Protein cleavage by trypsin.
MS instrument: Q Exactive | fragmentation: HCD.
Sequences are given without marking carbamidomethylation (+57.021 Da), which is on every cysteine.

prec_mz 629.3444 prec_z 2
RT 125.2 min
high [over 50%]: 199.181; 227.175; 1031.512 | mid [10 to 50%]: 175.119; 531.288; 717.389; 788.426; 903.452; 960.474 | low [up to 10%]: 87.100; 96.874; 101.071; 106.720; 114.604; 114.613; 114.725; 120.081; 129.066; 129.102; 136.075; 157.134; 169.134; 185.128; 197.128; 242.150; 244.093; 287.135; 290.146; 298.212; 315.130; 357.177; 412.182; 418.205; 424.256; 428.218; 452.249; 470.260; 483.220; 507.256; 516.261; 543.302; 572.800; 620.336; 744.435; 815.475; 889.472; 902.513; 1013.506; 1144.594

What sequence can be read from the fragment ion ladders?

A precursor at m/z 629.3444 with charge 2+ means a neutral mass of 1256.674 Da.

y ions in order from the C-terminus, measured from water plus a proton (19.018):
y1 175.119: +156.101 = R
y2 290.146: +115.027 = D
y3 418.205: +128.059 = Q
y4 531.288: +113.083 = L/I
y6 717.389: +186.101 = a gap (could be S + V, in either order)
y7 788.426: +71.037 = A
y8 903.452: +115.026 = D
y9 960.474: +57.022 = G
y10 1031.512: +71.038 = A
y11 1144.594: +113.082 = L/I
From the end of the y ladder to the whole peptide (MH+): 113.09 = L/I

b series from the N-terminal end, starting value H+ (1.007):
b2 227.175: +226.168 = possibly L/I + L/I
b3 298.212: +71.037 = A
b5 470.260: +172.048 = a gap (could be D + G, in either order)

Partial sequence: LLAGDA[186.101]LQDR. Any L could be I.

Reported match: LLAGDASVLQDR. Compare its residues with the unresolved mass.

- SV: calculated 186.100, observed 186.101
The peptide's calculated mass is 1256.672 Da.

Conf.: high
Peaks accounted for:
m/z 101.071: immonium Q
m/z 129.066: int AG
m/z 157.134: int LA-CO
m/z 175.119: y1+
m/z 185.128: int LA
m/z 199.181: a2+
m/z 227.175: b2+
m/z 242.150: int LQ
m/z 244.093: int QD
m/z 290.146: y2+
m/z 298.212: b3+
m/z 315.130: int AGDA
m/z 357.177: int LQD
m/z 418.205: y3+
m/z 452.249: b5-H2O+
m/z 470.260: b5+
m/z 507.256: y10-H2O++
m/z 516.261: y10++
m/z 531.288: y4+
m/z 572.800: y11++
m/z 620.336: precursor-H2O++
m/z 717.389: y6+
m/z 788.426: y7+
m/z 903.452: y8+
m/z 960.474: y9+
m/z 1013.506: y10-H2O+
m/z 1031.512: y10+
m/z 1144.594: y11+